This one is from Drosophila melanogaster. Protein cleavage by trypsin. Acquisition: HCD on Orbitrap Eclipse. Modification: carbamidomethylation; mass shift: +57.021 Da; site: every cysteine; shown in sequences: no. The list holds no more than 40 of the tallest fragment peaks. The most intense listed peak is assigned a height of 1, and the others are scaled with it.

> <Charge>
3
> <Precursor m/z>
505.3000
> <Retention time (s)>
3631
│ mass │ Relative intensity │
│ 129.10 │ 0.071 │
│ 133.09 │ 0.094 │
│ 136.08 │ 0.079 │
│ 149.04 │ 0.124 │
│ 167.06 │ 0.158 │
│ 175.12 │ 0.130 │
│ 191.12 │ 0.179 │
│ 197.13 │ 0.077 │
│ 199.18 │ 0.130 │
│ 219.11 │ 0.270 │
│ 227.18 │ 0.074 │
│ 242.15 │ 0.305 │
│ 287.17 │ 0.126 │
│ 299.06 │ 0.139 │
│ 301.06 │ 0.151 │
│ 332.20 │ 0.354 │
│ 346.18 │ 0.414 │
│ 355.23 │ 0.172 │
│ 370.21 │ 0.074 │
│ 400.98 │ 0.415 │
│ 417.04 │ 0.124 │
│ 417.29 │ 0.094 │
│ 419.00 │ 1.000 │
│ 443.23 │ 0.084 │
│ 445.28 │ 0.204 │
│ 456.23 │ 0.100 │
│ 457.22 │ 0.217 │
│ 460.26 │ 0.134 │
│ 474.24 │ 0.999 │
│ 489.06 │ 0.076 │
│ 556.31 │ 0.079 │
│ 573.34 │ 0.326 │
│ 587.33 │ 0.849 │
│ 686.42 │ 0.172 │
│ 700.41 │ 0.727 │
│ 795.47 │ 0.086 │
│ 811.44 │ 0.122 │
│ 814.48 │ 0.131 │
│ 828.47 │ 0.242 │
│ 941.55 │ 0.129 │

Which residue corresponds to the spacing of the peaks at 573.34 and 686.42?
The difference is 113.08, which corresponds to leucine or isoleucine (L/I), residue mass 113.08.

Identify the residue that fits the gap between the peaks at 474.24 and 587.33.
The peaks are 113.09 apart, matching leucine or isoleucine (L/I) with residue mass 113.08.

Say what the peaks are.
y1 at 175.12; a2 at 191.12; int II-CO at 199.18; b2 at 219.11; int II at 227.18; int IQ at 242.15; b3 at 332.20; y3 at 346.18; int IIQ at 355.23; int QLQ at 370.21; a4 at 417.29; b4 at 445.28; y4-H2O at 456.23; y4-NH3 at 457.22; y4 at 474.24; b5-NH3 at 556.31; b5 at 573.34; y5 at 587.33; b6 at 686.42; y6 at 700.41; y7-NH3 at 811.44; b7 at 814.48; y7 at 828.47; y8 at 941.55

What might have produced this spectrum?
FAIIQLQLLQGNR - high, 99%

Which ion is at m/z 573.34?
m/z 573.34 corresponds to b5, i.e. the first 5 residues (FAIIQ), charge 1+.

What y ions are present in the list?
y1, y3, y4, y5, y6, y7 and y8.

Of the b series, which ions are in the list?
b2, b3, b4, b5, b6 and b7.